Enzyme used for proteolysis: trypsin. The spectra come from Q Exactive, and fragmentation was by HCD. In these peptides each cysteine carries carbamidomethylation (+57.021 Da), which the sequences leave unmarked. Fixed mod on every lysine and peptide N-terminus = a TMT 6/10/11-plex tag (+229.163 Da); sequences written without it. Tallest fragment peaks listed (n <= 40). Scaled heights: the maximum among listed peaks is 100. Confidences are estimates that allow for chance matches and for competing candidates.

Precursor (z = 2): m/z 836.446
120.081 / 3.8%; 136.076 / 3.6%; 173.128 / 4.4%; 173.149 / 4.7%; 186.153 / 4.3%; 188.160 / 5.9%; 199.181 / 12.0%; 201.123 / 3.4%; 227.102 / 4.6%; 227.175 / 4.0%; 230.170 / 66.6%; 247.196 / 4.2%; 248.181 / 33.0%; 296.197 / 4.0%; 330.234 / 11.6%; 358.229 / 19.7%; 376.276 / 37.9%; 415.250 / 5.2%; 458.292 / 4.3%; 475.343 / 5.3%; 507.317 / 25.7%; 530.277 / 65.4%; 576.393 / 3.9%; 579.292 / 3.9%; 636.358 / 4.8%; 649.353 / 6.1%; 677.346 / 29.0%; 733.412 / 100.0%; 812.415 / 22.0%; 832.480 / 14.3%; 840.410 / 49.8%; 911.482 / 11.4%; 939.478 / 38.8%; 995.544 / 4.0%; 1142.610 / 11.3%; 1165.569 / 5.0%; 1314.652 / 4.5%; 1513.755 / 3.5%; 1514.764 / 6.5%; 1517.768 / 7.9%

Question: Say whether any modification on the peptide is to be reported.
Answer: Modifications to report: none.

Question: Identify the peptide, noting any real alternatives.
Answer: {"QGDFYVPEMK": "99%"}

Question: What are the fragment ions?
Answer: immonium F at 120.081 | immonium Y at 136.076 | int PE at 227.102 | whole tag at 230.170 | a1 at 330.234 | b1 at 358.229 | y1 at 376.276 | b2 at 415.250 | y2 at 507.317 | b3 at 530.277 | y3 at 636.358 | a4 at 649.353 | b4 at 677.346 | y4 at 733.412 | a5 at 812.415 | y5 at 832.480 | b5 at 840.410 | a6 at 911.482 | b6 at 939.478 | y6 at 995.544 | y7 at 1142.610 | b8 at 1165.569 | y9 at 1314.652

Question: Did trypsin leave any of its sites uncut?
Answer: No missed cleavages.

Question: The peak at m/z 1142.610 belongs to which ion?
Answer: m/z 1142.610 is labelled y7, which refers to the last 7 residues (FYVPEMK), charge 1+.